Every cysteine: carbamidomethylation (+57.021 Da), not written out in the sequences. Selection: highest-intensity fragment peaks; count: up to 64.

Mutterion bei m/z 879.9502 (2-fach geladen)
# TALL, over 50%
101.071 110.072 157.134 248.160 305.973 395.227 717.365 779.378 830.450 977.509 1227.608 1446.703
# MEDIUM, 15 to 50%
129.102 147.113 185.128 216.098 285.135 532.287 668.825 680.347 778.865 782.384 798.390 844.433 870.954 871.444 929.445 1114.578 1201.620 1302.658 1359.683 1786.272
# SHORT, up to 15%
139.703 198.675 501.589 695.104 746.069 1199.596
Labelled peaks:
147.113 → y1 +K
248.160 → y2 +T
395.227 → y3 +F
532.287 → y4 +H
717.365 → y6 +GQ
830.450 → y7 +L
977.509 → y8 +F
1114.578 → y9 +H
1201.620 → y10 +S
1302.658 → y11 +T
1359.683 → y12 +G
680.347 → y12^2+
1446.703 → y13 +S
844.433 → y15^2+ +LQ
185.128 → b2 +AL
782.384 → b8
929.445 → b9 +F
1227.608 → b12 +LGQ
129.102 → y1-18
779.378 → y14-17^2+
798.390 → b15-17^2+
157.134 → a2
870.954 → parent-18^2+
871.444 → parent-17^2+
216.098 → int. QS
285.135 → int. HF
101.071 → Q immonium
110.072 → H immonium
Sequences that fit:
* ALQSGTSHFLGQHFTK - 99%
Chemical formula: C79H119N23O23; Calculated monoisotopic mass: 1757.8849 Da; Precursor mass error: +0.5 ppm; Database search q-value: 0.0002; From protein: Proline--tRNA ligase 2 (proS2, Q18CD7); Protein's organism: Clostridioides difficile

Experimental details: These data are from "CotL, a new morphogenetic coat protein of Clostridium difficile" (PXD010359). Sample origin: Clostridioides difficile 630. Peptides were produced with trypsin as the protease. Measured on Q Exactive HF (HCD).